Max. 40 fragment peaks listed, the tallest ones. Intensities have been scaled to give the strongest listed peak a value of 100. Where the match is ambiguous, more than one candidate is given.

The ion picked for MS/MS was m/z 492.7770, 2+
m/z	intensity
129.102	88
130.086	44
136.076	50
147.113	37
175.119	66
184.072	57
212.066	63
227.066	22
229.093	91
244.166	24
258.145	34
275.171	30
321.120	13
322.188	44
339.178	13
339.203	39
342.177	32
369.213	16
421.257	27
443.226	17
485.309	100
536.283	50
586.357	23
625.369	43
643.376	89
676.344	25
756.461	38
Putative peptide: NNLGTPLQK
Conf.: high
Chemical formula: C42H73N13O14; Calculated mass: 983.5400 Da; Bonds covered: 6 of 8; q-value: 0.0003; Source protein: G patch domain-containing protein 8 (GPATCH8, Q9UKJ3); Protein positions: 289-297; Protein's organism: Homo sapiens
Peak annotations: [(147.113, "y1"), (275.171, "y2"), (485.309, "y4"), (586.357, "y5"), (643.376, "y6"), (756.461, "y7"), (229.093, "b2"), (342.177, "b3"), (129.102, "y1-18"), (130.086, "y1-17"), (258.145, "y2-17"), (625.369, "y6-18"), (212.066, "b2-17"), (339.203, "internal PLQ"), (369.213, "internal LGTP")]

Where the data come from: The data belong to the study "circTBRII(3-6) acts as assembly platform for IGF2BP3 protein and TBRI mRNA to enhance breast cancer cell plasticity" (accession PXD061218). Sample source (organism): Homo sapiens. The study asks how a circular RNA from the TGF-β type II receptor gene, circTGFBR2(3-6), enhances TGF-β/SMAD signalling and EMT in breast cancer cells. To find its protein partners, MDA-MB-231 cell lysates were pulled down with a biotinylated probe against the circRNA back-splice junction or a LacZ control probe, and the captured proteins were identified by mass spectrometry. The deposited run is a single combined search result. Conditions of this sample: strain: MDA-MB-231; material: cell lysate; extract: RNA pull-down with biotinylated antisense probe, on-bead tryptic digest. The sample was digested using trypsin. The measurements used Orbitrap Exploris 480 as the mass spectrometer and HCD for fragmentation.